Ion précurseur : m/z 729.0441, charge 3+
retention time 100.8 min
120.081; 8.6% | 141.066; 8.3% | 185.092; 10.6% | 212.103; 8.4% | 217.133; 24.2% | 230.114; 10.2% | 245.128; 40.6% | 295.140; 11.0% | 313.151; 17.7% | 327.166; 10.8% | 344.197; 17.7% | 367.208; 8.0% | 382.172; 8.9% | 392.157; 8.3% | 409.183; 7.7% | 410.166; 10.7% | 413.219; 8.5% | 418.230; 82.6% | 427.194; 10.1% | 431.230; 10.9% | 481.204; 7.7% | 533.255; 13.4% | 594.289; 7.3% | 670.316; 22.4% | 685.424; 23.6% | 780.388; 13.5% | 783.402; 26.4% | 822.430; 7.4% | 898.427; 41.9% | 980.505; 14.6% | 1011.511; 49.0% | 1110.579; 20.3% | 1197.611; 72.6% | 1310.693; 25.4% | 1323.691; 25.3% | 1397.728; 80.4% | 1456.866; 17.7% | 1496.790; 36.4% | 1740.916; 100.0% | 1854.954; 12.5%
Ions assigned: {"y16": 1740.916, "y4": 418.230, "y13": 1397.728, "y11": 1197.611, "y9": 1011.511, "y8": 898.427, "int(PF)": 245.128, "y14": 1496.790, "y7": 783.402, "y12": 1310.693, "int(PF-CO)": 217.133, "y6": 670.316, "y10": 1110.579, "b4-H2O": 313.151, "int(PFV)": 344.197, "y5": 533.255, "y17": 1854.954, "int(PFVS)": 431.230, "int(PS)": 185.092, "b3": 230.114, "b5-H2O": 427.194, "immonium F": 120.081, "b3-H2O": 212.103, "int(DLHD)": 481.204, "y15 2+": 822.430}
Sequence: AGTTNPFVSLSVIDLHDPSSK (prob. 0.99)
Modified residues: none | Chemical formula: C96H153N25O33 | Theoretical neutral mass: 2184.1063 Da | Mass error: +1.9 ppm | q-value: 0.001 | Residues the ladder does not order: A1-T3, P18-K21

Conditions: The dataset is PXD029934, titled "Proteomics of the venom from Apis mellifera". Sample: Apis mellifera. Proteo-transcriptomic and comparative genomic study of the origin of bee venom genes across hymenopteran genomes. This dataset holds a single shotgun proteomics run of crude honeybee venom used to validate transcriptome-predicted venom proteins. Experimental condition: material: crude venom. Digestion was done with trypsin. For these measurements the instrument was Q Exactive HF-X.